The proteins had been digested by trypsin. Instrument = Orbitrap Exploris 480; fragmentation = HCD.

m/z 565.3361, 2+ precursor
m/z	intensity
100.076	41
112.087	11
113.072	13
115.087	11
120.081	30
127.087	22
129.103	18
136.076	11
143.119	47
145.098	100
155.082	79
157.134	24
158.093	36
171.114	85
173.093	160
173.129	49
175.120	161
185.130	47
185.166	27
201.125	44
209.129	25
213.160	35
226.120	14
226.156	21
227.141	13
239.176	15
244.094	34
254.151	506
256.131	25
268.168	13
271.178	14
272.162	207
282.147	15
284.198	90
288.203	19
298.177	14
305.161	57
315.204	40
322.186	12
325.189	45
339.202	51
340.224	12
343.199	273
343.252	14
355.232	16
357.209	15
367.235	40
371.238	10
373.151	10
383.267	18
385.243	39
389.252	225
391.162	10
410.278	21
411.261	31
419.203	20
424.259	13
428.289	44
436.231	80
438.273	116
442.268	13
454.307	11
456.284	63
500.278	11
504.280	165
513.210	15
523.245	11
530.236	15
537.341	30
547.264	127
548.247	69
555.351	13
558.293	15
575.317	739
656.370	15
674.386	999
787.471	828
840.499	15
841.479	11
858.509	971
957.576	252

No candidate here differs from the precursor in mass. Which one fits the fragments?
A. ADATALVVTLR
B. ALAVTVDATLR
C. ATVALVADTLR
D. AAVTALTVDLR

Which one? C, ATVALVADTLR. Compare the matched b and y ions: 3 for A, 9 for B, 14 for C and 4 for D.

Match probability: 0.99
Fragment ions: [(112.09, "immonium R-NH3"), (143.12, "internal VA-CO"), (145.10, "a2"), (155.08, "b2-H2O"), (157.13, "internal AL-CO"), (158.09, "y1-NH3"), (171.11, "internal VA"), (173.09, "b2"), (173.13, "internal TV-CO"), (175.12, "y1"), (185.13, "internal AL"), (185.17, "internal LV-CO"), (201.13, "internal TV"), (213.16, "internal LV"), (254.15, "b3-H2O"), (271.18, "y2-NH3"), (272.16, "b3"), (284.20, "internal VAL"), (288.20, "y2"), (315.20, "a4"), (325.19, "b4-H2O"), (343.20, "b4"), (371.24, "y3-H2O"), (383.27, "internal VALV"), (385.24, "internal TVAL"), (389.25, "y3"), (428.29, "a5"), (438.27, "b5-H2O"), (456.28, "b5"), (504.28, "y4"), (537.34, "b6-H2O"), (555.35, "b6"), (558.29, "y5-NH3"), (575.32, "y5"), (656.37, "y6-H2O"), (674.39, "y6"), (787.47, "y7"), (840.50, "y8-H2O"), (841.48, "y8-NH3"), (858.51, "y8"), (957.58, "y9")]